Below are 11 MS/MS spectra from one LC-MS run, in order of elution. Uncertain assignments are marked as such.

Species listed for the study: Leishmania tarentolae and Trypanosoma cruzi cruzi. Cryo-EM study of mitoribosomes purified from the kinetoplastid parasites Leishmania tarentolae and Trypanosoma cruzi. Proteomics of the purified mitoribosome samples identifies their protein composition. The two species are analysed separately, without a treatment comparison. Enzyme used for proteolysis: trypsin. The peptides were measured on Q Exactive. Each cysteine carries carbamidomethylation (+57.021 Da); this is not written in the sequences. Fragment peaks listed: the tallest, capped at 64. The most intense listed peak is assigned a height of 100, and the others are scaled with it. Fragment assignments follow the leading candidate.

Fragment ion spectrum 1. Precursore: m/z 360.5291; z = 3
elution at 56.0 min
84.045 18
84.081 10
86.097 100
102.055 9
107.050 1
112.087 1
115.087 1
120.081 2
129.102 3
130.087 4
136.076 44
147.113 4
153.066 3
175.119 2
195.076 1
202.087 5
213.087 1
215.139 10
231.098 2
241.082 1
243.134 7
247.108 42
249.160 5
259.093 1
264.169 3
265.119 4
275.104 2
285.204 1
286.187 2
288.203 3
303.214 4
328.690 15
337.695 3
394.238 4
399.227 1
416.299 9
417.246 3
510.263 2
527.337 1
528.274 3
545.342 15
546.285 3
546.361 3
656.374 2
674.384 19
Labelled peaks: Imm-E-H2O 84.045; Imm-K-NH3 84.081; Imm-L/I 86.097; a(1) 102.055; Imm-R-NH3 112.087; y(1)-H2O 129.102; y(1)-NH3 130.087; Imm-Y 136.076; y(1) 147.113; IE-CO internal 215.139; EE-CO internal 231.098; EE-H2O internal 241.082; IE internal 243.134; EE internal 259.093; y(4)-H2O 2+ 264.169; a(2) 265.119; b(2)-H2O 275.104; y(2)-H2O 285.204; y(2)-NH3 286.187; y(2) 303.214; y(5)-H2O 2+ 328.690; y(5) 2+ 337.695; y(6) 2+ 394.238; y(3) 416.299; y(4) 545.342; y(5)-H2O 656.374; y(5) 674.384
Candidate: EYIEELRK, 99%

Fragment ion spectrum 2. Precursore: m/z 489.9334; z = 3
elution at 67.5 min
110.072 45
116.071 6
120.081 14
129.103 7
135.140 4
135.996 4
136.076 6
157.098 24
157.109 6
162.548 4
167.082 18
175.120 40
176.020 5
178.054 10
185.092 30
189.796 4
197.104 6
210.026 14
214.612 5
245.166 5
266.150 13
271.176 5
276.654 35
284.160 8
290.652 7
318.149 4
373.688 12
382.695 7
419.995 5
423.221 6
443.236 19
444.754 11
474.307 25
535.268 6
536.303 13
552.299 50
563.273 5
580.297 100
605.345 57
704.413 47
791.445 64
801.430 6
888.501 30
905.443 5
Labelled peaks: Imm-H 110.072; PS-CO internal 157.098; y(1)-H2O 157.109; PS-H2O internal 167.082; y(1) 175.120; PS internal 185.092; b(2)-NH3 197.104; PSV-H2O internal 266.150; y(2)-NH3 271.176; PSV internal 284.160; b(6) 2+ 290.652; SVM internal 318.149; b(8)-H2O 2+ 373.688; b(8) 2+ 382.695; b(9)-H2O 2+ 423.221; b(5) 443.236; y(8) 2+ 444.754; y(4) 474.307; a(6) 552.299; b(6)-NH3 563.273; b(6) 580.297; y(5) 605.345; y(6) 704.413; y(7) 791.445; y(8) 888.501
Candidate: GRATGHPSVMSVLR, 99%

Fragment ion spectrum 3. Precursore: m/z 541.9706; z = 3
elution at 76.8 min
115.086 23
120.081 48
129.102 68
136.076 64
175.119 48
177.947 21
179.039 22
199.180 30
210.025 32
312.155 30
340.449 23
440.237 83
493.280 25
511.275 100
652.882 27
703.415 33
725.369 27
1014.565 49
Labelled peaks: y(1) 175.119; a(2) 199.180; PVD internal 312.155; y(4) 440.237; b(4) 493.280; y(5) 511.275; b(6) 703.415; y(7) 725.369; b(9) 1014.565
Candidate: LLEHPLPVDVAGAHR, 99%

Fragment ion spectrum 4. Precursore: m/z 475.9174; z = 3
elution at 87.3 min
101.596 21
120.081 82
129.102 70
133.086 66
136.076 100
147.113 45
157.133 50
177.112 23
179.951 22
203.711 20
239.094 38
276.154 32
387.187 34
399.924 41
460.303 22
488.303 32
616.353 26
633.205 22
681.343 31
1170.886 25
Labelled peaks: Imm-F 120.081; y(1)-H2O 129.102; Imm-Y 136.076; y(1) 147.113; y(2) 276.154; y(3)-H2O 387.187; a(4) 460.303; b(4) 488.303; b(5) 616.353; y(5) 681.343
Candidate: ARIFQEYIEEK, 99%

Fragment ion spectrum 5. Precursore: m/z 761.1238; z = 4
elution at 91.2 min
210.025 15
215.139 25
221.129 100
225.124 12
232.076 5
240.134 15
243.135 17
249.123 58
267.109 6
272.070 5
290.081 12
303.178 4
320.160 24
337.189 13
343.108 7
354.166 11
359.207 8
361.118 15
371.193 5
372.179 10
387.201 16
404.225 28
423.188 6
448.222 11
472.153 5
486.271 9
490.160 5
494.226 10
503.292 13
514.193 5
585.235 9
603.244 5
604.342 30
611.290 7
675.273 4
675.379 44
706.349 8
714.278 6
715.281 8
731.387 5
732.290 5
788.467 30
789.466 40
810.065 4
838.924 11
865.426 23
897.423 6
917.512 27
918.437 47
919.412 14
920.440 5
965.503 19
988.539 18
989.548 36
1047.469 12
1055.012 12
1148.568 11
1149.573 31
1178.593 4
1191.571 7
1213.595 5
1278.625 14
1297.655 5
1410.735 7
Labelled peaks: a(2) 221.129; PAA internal 240.134; b(2) 249.123; b(3) 320.160; b(4) 448.222; PAAFV internal 486.271; y(6) 706.349; y(24) 3+ 865.426; y(8) 918.437; y(9) 1047.469; y(19) 2+ 1055.012; y(22) 2+ 1213.595; y(24) 2+ 1297.655
Candidate: TFAQPAAFVPPRVSESATHEPDTQQSSR, 90%
Apparently also in the isolation window: ELECAELATVTQR, charge 2, m/z 760.37; its peaks: b(2) 243.135; y(2) 303.178; b(3) 372.179; y(3) 404.225; y(4) 503.292; b(5) 603.244; y(5) 604.342; y(6) 675.379; b(6) 732.290; y(7) 788.467; y(8) 917.512; y(9) 988.539

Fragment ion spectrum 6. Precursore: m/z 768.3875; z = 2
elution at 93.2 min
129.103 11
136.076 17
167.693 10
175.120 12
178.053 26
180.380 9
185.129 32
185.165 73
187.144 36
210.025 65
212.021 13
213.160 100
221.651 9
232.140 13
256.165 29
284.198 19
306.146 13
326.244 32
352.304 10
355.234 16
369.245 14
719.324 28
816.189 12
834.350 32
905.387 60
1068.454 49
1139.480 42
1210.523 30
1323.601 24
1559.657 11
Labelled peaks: Imm-Y 136.076; y(1) 175.120; LA internal 185.129; a(2) 185.165; b(2) 213.160; y(2) 232.140; LAA internal 256.165; VLA internal 284.198; AAY internal 306.146; b(3) 326.244; VLAA internal 355.234; y(6) 719.324; y(7) 834.350; y(8) 905.387; y(9) 1068.454; y(10) 1139.480; y(11) 1210.523; y(12) 1323.601
Candidate: LVLAAYADACQQGR, 99%

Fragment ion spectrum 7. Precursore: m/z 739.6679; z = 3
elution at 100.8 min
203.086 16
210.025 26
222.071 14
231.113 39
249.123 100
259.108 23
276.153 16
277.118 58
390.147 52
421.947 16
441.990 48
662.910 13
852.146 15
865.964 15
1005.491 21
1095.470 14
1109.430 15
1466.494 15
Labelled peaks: MA internal 203.086; a(2) 249.123; b(2)-H2O 259.108; y(2) 276.153; b(2) 277.118; b(3)-H2O 390.147; y(8) 1005.491
Candidate: EFMAAEGIM[Oxidation]SEDQLNKMEK, 55%

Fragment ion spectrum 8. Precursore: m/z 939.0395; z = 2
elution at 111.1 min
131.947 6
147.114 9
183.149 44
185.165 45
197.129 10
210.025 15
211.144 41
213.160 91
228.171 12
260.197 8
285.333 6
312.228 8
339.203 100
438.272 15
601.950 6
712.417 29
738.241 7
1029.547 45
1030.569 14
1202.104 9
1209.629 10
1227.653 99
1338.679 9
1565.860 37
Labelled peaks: y(1) 147.114; PI-CO internal 183.149; a(2) 185.165; VP internal 197.129; PI internal 211.144; b(2) 213.160; y(2) 260.197; b(3) 312.228; PIQ internal 339.203; VPIQ internal 438.272; y(6) 712.417; y(9) 1029.547; y(11)-H2O 1209.629; y(11) 1227.653; y(12)-NH3 1338.679; y(14) 1565.860
Candidate: VIVPIQPTPGYPAHFIK, 90%

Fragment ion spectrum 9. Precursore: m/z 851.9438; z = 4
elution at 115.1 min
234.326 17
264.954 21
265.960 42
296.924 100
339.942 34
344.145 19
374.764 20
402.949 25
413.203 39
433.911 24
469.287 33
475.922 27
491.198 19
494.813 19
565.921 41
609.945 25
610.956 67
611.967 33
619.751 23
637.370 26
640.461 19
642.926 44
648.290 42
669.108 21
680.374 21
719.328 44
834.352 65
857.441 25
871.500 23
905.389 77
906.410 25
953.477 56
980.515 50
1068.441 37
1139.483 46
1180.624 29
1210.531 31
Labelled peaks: VED internal 344.145; DLSP internal 413.203; b(4) 469.287; b(6) 637.370; y(5) 648.290; y(6) 719.328; y(7) 834.352; y(8) 905.389; b(9) 980.515; y(9) 1068.441; y(10) 1139.483; b(11) 1180.624; y(11) 1210.531
Candidate: VRVNPAVEDLSPAQQHKLVLAAYADACQQGR, 90%

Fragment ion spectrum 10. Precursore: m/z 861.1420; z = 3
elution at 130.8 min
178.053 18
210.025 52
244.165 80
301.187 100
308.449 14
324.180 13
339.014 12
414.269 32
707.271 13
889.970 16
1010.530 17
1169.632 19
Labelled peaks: y(2) 244.165; y(3) 301.187; y(4) 414.269; b(9) 1010.530; b(21) 2+ 1169.632
Candidate: AVSPERLQELREQLQFVGSIGPK, 60%

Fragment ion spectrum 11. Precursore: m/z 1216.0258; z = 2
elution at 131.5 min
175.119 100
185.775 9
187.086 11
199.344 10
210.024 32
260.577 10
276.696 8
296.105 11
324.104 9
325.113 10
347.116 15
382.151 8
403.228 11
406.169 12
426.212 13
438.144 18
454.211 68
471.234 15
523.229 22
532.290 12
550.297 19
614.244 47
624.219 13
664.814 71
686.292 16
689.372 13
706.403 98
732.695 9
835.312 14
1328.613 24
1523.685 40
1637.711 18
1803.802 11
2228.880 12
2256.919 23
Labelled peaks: y(1) 175.119; WC internal 347.116; y(3) 403.228; a(4) 426.212; CYN internal 438.144; b(4) 454.211; y(4)-H2O 532.290; y(4) 550.297; b(5) 614.244; WCYN internal 624.219; y(10) 2+ 664.814; y(5)-NH3 689.372; y(5) 706.403; y(10) 1328.613; y(12)-NH3 1523.685; y(13)-NH3 1637.711; b(18) 2256.919
Candidate: [Gln->pyro-Glu]-QGVWCYNPDSEQYDRFVER, 90%